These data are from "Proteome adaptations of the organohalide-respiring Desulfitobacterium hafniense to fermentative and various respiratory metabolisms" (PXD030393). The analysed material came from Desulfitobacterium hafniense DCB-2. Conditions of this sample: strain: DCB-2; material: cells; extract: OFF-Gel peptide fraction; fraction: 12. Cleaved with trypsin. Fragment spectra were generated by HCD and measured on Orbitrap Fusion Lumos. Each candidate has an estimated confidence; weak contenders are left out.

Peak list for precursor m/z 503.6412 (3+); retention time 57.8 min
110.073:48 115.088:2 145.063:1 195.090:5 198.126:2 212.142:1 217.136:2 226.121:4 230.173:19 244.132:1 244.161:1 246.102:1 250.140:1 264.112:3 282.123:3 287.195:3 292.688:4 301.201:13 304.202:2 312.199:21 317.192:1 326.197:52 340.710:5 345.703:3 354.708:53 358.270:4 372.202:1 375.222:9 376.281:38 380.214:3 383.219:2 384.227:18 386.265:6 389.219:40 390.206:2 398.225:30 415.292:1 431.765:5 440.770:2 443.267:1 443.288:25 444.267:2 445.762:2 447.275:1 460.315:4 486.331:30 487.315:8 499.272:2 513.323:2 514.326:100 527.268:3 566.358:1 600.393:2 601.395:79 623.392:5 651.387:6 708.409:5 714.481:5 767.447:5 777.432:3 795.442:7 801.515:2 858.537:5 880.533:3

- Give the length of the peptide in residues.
  It contains 11 residues.

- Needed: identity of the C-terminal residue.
  Lysine, K.

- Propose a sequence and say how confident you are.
  [TMT6plex]-GVGAHGSLPQK[TMT6plex]
How sure: 0.99
Not ruled out: none

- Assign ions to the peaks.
  Imm-H = 110.073 | internal GS = 145.063 | internal HG = 195.090 | internal PQ-CO = 198.126 | internal PQ = 226.121 | whole tag = 230.173 | y2-NH3++ = 244.161 | internal HGS-H2O = 264.112 | internal HGS = 282.123 | b1+ = 287.195 | y3-NH3++ = 292.688 | y3++ = 301.201 | b5-H2O++ = 317.192 | b5++ = 326.197 | b6-H2O++ = 345.703 | b6++ = 354.708 | a2+ = 358.270 | y9+++ = 375.222 | y1+ = 376.281 | b2+ = 386.265 | b7-H2O++ = 389.219 | b7++ = 398.225 | a3+ = 415.292 | b3+ = 443.288 | b8-H2O++ = 445.762 | y2-H2O+ = 486.331 | y2-NH3+ = 487.315 | b4+ = 514.326 | y3+ = 601.395 | a5+ = 623.392 | b5+ = 651.387 | b6+ = 708.409 | y4+ = 714.481 | a7+ = 767.447 | b7-H2O+ = 777.432 | b7+ = 795.442 | y5+ = 801.515 | y6+ = 858.537